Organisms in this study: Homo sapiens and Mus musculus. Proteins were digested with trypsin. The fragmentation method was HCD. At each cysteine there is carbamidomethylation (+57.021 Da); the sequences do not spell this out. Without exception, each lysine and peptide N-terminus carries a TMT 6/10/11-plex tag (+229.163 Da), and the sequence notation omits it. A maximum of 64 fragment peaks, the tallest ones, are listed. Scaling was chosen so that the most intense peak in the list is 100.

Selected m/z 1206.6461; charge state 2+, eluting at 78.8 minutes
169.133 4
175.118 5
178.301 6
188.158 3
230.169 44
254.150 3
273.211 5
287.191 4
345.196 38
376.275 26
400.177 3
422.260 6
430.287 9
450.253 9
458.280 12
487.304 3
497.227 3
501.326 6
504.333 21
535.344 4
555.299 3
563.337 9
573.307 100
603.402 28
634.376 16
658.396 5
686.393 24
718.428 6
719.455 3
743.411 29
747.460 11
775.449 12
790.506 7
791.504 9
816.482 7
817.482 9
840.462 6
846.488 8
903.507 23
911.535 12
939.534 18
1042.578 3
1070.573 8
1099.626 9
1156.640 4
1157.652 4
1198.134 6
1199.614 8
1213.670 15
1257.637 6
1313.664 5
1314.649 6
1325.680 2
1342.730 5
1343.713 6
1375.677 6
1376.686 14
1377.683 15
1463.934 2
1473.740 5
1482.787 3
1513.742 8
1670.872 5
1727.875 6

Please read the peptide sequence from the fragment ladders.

Precursor m/z 1206.6461 at 2+ works out to 2411.278 Da neutral mass.

In the y series, reading runs from the C-terminus and begins at water plus a proton (19.018):
y1 376.275: +357.257 = K(+229.16)
y2 504.333: +128.058 = Q
y3 603.402: +99.069 = V
y4 718.428: +115.026 = D
y5 775.449: +57.021 = G
y6 846.488: +71.039 = A
y7 903.507: +57.019 = G
y9 1099.626: +196.119 = possibly P + V
y10 1156.640: +57.014 = G
y11 1213.670: +57.030 = G
Remaining mass between the last y ion and MH+: 1198.61 = an open gap

In the b series, reading runs from the N-terminus and begins at a proton (1.007):
b1 345.196: +344.189 = D with the terminal +229.16
b2 458.280: +113.084 = L/I
b3 573.307: +115.027 = D
b4 686.393: +113.086 = L/I
b5 743.411: +57.018 = G
b6 840.462: +97.051 = P
b7 939.534: +99.072 = V
b8 1070.573: +131.039 = M
b9 1199.614: +129.041 = E
b ion 1313.664: +114.050 = maybe N, or G + G

Sequence with mass gaps: DLDLGPVMEGG(196.119 Da)GAGDVQK. L stands for leucine or isoleucine, which have the same mass.

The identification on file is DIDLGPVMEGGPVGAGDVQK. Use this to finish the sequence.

196.119 = PV (calculated 196.121)
Peptide mass: 2411.277 Da (calculated).

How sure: 99%
Assigned peaks: {"376.275": "y1", "504.333": "y2", "603.402": "y3", "718.428": "y4", "775.449": "y5", "846.488": "y6", "903.507": "y7", "1099.626": "y9", "1156.640": "y10", "1213.670": "y11", "345.196": "b1", "458.280": "b2", "573.307": "b3", "686.393": "b4", "743.411": "b5", "840.462": "b6", "939.534": "b7", "1070.573": "b8", "1199.614": "b9", "1313.664": "b11", "487.304": "y2-NH3", "1325.680": "y12-NH3", "555.299": "b3-H2O", "430.287": "a2", "658.396": "a4", "911.535": "a7", "1042.578": "a8", "1198.134": "prec-NH3 2+", "254.150": "internal-GPV", "230.169": "intact tag", "1157.652": "y10 isotope"}